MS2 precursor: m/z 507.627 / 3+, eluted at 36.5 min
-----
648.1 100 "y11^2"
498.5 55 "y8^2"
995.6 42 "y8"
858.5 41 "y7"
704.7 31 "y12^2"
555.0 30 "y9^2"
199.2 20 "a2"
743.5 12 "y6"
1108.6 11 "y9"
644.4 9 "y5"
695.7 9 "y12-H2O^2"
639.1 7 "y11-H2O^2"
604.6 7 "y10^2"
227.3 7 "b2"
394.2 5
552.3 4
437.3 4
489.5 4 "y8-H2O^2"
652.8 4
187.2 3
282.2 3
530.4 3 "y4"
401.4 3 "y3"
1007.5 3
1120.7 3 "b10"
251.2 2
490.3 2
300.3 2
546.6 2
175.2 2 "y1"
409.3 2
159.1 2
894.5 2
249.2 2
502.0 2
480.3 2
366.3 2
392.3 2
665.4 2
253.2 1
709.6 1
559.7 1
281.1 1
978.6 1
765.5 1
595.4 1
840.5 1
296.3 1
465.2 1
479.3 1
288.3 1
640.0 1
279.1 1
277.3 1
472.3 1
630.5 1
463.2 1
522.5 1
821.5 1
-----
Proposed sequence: LLSVIHDVNELIR
Assignment confidence: 90%
Formula: C68H117N19O20
Calculated mass: 1519.8722 Da
Share of listed intensity explained: 84%
Bond coverage: 11 of 12

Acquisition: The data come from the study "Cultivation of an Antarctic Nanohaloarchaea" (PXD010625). Conditions of this sample: run type: fraction series; organism: Candidatus Nanohaloarchaeum antarcticus with Halorubrum lacusprofundi (enrichment co-culture); material: cells (whole cell protein extract); extract: SDS-PAGE gel slice, in-gel trypsin digest; fraction: gel slice 52-95 kDa. Digestion was done with trypsin. The mass spectrometer used for acquisition was Orbitrap Fusion Lumos. Expect fragment mass errors of up to 0.5 m/z.